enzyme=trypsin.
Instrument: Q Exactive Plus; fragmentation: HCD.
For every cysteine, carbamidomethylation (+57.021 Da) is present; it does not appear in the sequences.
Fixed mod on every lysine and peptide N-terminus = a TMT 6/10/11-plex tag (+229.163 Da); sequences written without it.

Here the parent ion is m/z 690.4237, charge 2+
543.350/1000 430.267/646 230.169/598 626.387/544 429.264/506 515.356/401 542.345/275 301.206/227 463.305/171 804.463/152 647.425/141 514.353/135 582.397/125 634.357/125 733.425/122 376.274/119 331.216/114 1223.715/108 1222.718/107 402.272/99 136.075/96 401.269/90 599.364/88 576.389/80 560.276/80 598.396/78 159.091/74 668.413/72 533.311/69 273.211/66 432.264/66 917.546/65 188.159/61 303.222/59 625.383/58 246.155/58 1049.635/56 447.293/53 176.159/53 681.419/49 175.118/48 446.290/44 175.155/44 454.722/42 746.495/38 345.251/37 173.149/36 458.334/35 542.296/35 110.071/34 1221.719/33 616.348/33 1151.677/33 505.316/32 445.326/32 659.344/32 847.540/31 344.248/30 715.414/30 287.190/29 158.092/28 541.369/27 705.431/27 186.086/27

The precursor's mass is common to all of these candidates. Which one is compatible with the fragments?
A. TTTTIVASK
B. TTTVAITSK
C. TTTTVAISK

C, peptide TTTTVAISK.

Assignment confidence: high
Ion assignments: 376.274 y1; 463.305 y2; 576.389 y3; 647.425 y4; 746.495 y5; 847.540 y6; 1049.635 y8; 331.216 b1; 432.264 b2; 533.311 b3; 634.357 b4; 733.425 b5; 804.463 b6; 917.546 b7; 616.348 b4-18; 715.414 b5-18; 303.222 a1; 505.316 a3; 705.431 a5; 681.419 precursor-18(2+); 230.169 whole tag